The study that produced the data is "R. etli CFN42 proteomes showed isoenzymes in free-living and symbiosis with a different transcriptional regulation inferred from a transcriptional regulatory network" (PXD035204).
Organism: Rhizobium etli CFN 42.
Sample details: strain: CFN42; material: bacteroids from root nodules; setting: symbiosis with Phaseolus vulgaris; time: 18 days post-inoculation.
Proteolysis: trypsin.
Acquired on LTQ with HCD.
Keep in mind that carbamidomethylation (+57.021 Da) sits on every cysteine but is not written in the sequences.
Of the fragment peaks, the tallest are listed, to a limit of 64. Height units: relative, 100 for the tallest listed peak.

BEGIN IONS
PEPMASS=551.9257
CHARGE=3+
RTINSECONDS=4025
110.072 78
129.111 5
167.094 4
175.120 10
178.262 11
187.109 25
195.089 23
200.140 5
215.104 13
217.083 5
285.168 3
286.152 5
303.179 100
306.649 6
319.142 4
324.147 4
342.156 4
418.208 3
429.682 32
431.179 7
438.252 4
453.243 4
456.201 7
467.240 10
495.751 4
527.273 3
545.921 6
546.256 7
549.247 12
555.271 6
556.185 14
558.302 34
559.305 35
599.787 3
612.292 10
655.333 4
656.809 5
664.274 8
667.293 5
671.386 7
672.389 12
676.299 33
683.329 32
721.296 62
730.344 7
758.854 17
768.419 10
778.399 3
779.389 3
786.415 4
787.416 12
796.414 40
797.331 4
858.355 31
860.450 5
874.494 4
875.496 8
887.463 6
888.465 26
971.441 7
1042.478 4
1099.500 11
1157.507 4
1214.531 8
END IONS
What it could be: {"HGFNVGALHGDMDQR": 0.99}
Elemental formula: C69H104N24O22S
Matched intensity: 71%
Source protein: DEAD-box ATP-dependent RNA helicase RhpA (rhlE1, Q2K7Z1)
Protein's organism: Rhizobium etli
Residues whose order the peaks leave open: none
Ion assignments:
  175.120 y1
  303.179 y2
  418.208 y3
  549.247 y4
  664.274 y5
  721.296 y6
  858.355 y7
  429.682 y7^2
  971.441 y8
  1042.478 y9
  1099.500 y10
  599.787 y11^2
  656.809 y12^2
  730.344 y13^2
  758.854 y14^2
  195.089 b2
  342.156 b3
  456.201 b4
  555.271 b5
  612.292 b6
  306.649 b6^2
  683.329 b7
  796.414 b8
  467.240 b9^2
  495.751 b10^2
  676.299 b13^2
  285.168 y2-H2O
  286.152 y2-NH3
  324.147 b3-H2O
  778.399 b8-H2O
  779.389 b8-NH3
  667.293 b13-H2O^2
  167.094 a2
  527.273 a5
  655.333 a7
  768.419 a8
  545.921 precursor-H2O^3
  319.142 GFN internal
  110.072 imm. H
  546.256 precursor-H2O^3+i
Another precursor seems to contribute: DVTDLPSQAR/2 at m/z 551.28, with b2 215.104, b4 431.179, y5 558.302, y6 671.386, y7 786.415, y8 887.463